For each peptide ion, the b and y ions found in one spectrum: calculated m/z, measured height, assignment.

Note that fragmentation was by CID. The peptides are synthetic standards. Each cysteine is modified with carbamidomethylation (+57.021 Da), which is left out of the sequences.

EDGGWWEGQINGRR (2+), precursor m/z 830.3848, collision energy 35
400.728 3 y7++
558.289 1 y9++
708.350 100 y12++
731.278 1 b6
765.863 14 y13++
800.449 7 y7
1485.651 2 b13

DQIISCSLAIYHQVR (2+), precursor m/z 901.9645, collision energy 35
274.187 2 y2
357.177 15 b3
402.246 11 y3
443.748 2 y7++
470.261 7 b4
539.305 42 y4
543.806 1 y9++
557.293 3 b5
623.822 3 y10++
667.338 18 y11++
701.345 3 b12++
702.368 100 y5
717.324 3 b6
723.880 33 y12++
780.422 24 y13++
804.356 3 b7
815.452 45 y6
844.451 35 y14++
886.489 55 y7
917.440 4 b8
988.477 20 b9
999.573 18 y8
1086.605 30 y9
1101.561 14 b10
1246.636 28 y10
1264.624 6 b11
1333.668 76 y11
1401.683 11 b12
1446.752 23 y12
1529.742 6 b13
1559.836 3 y13
1628.810 9 b14

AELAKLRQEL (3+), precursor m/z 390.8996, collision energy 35
201.087 14 b2
314.171 1 b3
385.208 8 b4
429.264 10 y7++
485.806 100 y8++
520.298 6 b9++
550.327 8 y9++

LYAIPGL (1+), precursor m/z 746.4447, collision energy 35
277.155 31 b2
286.176 100 y3
348.192 82 b3
399.260 5 y4
461.276 100 b4
470.297 2 y5
558.329 5 b5
615.350 10 b6
633.361 1 y6

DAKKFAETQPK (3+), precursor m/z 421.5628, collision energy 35
187.071 9 b2
244.166 36 y2
372.224 18 y3
395.708 9 b7++
410.714 9 y7++
443.261 9 b4
473.272 55 y4
474.761 55 y8++
538.809 100 y9++
558.788 18 b10++
574.327 27 y10++
602.314 45 y5
673.352 27 y6
820.420 18 y7

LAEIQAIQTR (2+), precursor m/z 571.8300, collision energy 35
175.119 5 y1
185.128 12 b2
276.167 20 y2
314.171 34 b3
358.706 4 y6++
404.225 67 y3
415.248 4 y7++
427.255 26 b4
479.769 19 y8++
515.288 8 y9++
517.309 47 y4
555.314 28 b5
588.346 70 y5
626.351 30 b6
716.405 100 y6
739.435 32 b7
829.489 38 y7
867.493 17 b8
958.532 21 y8
968.541 6 b9
1029.569 3 y9

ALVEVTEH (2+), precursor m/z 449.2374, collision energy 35
156.077 1 y1
185.128 41 b2
284.197 21 b3
285.119 6 y2
357.177 53 y6++
386.167 19 y3
413.239 16 b4
485.235 24 y4
512.308 11 b5
613.356 4 b6
614.278 62 y5
713.346 100 y6

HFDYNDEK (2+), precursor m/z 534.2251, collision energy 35
276.155 32 y2
285.135 22 b2
391.182 2 y3
400.162 11 b3
465.696 2 y7++
505.225 2 y4
563.225 3 b4
668.289 16 y5
677.268 4 b5
783.316 41 y6
792.295 100 b6
921.337 19 b7
930.384 47 y7

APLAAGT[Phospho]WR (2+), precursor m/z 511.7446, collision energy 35
169.097 19 b2
175.119 19 y1
282.181 51 b3
300.121 3 y4++
335.639 2 y5++
353.218 64 b4
361.198 81 y2
371.158 8 y6++
424.255 75 b5
427.700 59 y7++
476.226 99 y8++
481.277 30 b6
542.212 8 y3
599.234 69 y4
662.291 9 b7
670.271 100 y5
741.308 82 y6
848.370 9 b8
854.392 40 y7

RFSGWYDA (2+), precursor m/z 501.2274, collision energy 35
205.082 28 y2
304.177 3 b2
368.145 27 y3
391.209 4 b3
399.190 10 b6++
448.230 5 b4
456.704 100 b7++
554.225 1 y4
634.310 52 b5
698.278 1 y6
797.373 54 b6
912.400 18 b7

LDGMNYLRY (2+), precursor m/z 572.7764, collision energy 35
182.081 12 y1
229.118 24 b2
286.140 21 b3
338.182 64 y2
364.690 1 y5++
417.180 14 b4
430.210 2 y6++
451.266 73 y3
458.721 8 y7++
482.239 66 b8++
516.234 6 y8++
531.223 15 b5
614.330 52 y4
694.286 11 b6
728.373 100 y5
807.371 11 b7
859.413 9 y6
916.435 81 y7
963.472 21 b8
1031.462 15 y8

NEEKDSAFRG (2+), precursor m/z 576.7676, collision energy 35
232.140 4 y2
244.093 23 b2
373.135 30 b3
379.209 15 y3
390.704 8 y7++
450.246 15 y4
455.225 48 y8++
501.230 7 b4
519.746 12 y9++
537.278 70 y5
539.252 35 b9++
616.257 22 b5
652.305 100 y6
703.289 4 b6
774.326 3 b7
780.400 60 y7
909.442 48 y8
921.395 3 b8

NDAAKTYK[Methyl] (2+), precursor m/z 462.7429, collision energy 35
161.128 8 y1
230.077 41 b2
250.627 5 b5++
277.171 17 y4++
301.114 47 b3
312.689 2 y5++
324.192 12 y2
348.208 100 y6++
372.151 25 b4
405.721 73 y7++
425.239 85 y3
500.246 4 b5
553.334 47 y4
601.294 3 b6
624.372 80 y5
695.409 75 y6
764.357 8 b7
810.436 9 y7